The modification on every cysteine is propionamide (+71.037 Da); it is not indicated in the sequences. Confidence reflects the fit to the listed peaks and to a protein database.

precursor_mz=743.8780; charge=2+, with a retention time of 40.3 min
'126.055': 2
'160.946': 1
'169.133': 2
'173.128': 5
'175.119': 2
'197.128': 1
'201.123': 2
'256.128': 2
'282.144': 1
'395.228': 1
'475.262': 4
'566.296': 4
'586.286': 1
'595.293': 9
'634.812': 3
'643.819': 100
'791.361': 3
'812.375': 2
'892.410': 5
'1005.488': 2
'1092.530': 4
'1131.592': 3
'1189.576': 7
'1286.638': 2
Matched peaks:
- y1 +R, 175.119
- y4 +NSV, 475.262
- y7 +SND, 791.361
- y8 +T, 892.410
- y9 +L, 1005.488
- y10 +S, 1092.530
- y11 +P, 1189.576
- y11^2+, 595.293
- y12 +P, 1286.638
- y12^2+, 643.819
- b2 +SI, 201.123
- b4 +PP, 395.228
- y11-H2O^2+, 586.286
- y12-H2O^2+, 634.812
- a2, 173.128
- int(PPS), 282.144
Top hit: SIPPSLTSNDNSVR
ID confidence: very strong
PTMs: none; Formula: C61H103N19O24; Precursor mass error: -0.6 ppm; Cleavages seen: 8 of 13; From protein: Cubilin (CUBN, F1MKV7); Location: 1004-1017; Taxon: Bos taurus

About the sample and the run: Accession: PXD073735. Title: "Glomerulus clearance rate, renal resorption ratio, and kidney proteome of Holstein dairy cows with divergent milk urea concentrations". Species: Bos taurus. Sample conditions: strain: German Holstein; material: kidney cortex and medulla; medium: total mixed ration, 15% crude protein. Enzymatic digestion was performed using trypsin. Recorded on Q Exactive HF.